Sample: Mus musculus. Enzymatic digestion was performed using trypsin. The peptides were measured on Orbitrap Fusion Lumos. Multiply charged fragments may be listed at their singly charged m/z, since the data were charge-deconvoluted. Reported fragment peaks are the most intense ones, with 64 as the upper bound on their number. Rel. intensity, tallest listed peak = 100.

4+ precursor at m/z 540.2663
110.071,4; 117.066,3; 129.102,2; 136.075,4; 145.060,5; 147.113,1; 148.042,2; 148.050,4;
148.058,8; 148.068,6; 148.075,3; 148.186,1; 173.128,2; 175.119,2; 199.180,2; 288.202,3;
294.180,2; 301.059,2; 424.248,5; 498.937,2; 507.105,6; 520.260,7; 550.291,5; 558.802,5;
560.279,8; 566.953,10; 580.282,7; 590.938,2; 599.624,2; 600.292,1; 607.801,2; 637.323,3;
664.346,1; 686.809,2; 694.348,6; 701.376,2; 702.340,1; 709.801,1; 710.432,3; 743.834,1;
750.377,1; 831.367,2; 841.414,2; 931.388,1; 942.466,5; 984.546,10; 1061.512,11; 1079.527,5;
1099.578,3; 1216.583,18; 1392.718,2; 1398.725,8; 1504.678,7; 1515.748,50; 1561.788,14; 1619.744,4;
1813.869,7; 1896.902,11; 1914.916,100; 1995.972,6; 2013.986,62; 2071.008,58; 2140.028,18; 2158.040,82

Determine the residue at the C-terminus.
Arginine, symbol R.

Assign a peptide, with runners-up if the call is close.
SGVTDHYALDDHHALHLTR
Match probability: 0.99

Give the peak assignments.
immonium H (110.07); a_2 (117.07); immonium Y (136.08); b_2 (145.06); y_1 (175.12); y_7++ (424.25); y_9++ (550.29); y_14+++ (566.95); y_10++ (607.80); y_11++ (664.35); y_6 (710.43); b_8 (831.37); y_14-NH3++ (841.41); y_8 (984.55); p++ (1079.53); y_9 (1099.58); y_12 (1398.73); y_13 (1561.79); y_15 (1813.87); y_16-H2O (1896.90); y_16 (1914.92); y_17-H2O (1995.97); y_17 (2013.99); y_18 (2071.01); p (2158.04)

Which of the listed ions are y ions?
y1, y6, y7, y8, y9, y10, y11, y12, y13, y14, y15, y16, y17 and y18.

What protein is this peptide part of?
Methylcrotonoyl-CoA carboxylase beta chain, mitochondrial (Mccc2, Q3ULD5), residues 270 to 288.